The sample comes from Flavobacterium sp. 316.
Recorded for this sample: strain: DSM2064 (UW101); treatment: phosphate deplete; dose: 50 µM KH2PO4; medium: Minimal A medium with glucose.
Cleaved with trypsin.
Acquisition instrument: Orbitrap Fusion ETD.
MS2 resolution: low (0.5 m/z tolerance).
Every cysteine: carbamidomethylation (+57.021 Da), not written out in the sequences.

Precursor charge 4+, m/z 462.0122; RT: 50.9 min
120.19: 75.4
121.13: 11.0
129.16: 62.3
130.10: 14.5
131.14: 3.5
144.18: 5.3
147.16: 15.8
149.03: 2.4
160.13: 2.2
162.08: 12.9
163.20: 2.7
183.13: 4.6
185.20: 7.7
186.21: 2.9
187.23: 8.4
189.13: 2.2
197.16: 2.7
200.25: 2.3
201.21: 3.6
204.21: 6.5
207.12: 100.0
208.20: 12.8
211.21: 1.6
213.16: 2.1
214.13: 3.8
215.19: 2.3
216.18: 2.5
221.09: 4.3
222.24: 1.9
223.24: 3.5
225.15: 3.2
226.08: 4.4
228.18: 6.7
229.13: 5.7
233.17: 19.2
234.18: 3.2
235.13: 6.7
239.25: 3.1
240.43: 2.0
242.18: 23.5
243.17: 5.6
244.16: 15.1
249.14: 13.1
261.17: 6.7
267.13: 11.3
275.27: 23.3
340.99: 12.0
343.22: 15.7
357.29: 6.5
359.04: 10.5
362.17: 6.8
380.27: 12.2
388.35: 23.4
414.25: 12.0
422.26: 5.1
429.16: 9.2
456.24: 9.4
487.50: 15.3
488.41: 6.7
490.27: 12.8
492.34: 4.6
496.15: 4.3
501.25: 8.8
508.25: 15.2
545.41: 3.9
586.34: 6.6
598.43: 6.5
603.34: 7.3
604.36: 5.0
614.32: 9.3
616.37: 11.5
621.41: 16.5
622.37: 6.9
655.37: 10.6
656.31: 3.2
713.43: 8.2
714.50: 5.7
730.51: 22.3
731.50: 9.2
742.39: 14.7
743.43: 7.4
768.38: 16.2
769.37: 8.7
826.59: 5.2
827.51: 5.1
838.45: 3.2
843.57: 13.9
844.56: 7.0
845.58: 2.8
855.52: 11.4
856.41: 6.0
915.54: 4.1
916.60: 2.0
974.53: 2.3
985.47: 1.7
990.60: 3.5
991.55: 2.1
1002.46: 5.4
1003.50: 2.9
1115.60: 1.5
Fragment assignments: none
Ranked matches: no reliable match
Observed mass: 1844.020 Da